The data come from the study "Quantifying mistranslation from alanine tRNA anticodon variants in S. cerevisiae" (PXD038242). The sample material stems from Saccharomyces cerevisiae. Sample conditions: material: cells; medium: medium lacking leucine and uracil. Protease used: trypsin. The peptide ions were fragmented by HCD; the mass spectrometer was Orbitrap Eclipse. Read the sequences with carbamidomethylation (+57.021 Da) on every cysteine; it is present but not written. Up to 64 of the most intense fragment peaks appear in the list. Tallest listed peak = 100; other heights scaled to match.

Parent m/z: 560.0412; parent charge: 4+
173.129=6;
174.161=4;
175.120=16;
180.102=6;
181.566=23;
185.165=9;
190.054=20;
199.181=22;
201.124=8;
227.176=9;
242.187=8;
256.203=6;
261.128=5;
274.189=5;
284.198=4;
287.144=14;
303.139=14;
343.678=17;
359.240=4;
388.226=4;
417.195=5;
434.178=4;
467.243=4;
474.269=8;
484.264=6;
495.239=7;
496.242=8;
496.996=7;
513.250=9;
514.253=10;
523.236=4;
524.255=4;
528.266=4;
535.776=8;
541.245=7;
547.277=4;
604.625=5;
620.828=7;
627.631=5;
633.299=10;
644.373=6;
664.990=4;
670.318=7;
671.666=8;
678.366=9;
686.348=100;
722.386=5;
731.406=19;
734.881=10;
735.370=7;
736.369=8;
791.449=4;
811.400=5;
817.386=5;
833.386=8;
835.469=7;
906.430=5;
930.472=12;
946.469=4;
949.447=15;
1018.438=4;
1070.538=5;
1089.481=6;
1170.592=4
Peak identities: 175.120 (y(1)) | 484.264 (y(4)) | 1018.438 (y(9)) | 1089.481 (y(10)) | 949.447 (y(17)^2) | 633.299 (y(17)^3) | 227.176 (b(2)) | 467.243 (y(4)-NH3) | 199.181 (a(2))
Suggested sequence: ILLSSDVK(+42.01)HLATCSADHTAR
Estimated probability: 90%
Formula: C94H157N29O32S; Share of listed intensity explained: 15%; Bond coverage: 6 of 19; Protein's organism: Saccharomyces cerevisiae; Measured neutral mass: 2236.136 Da; Residues the ladder does not order: S4-L10, T12-D16, H17-A19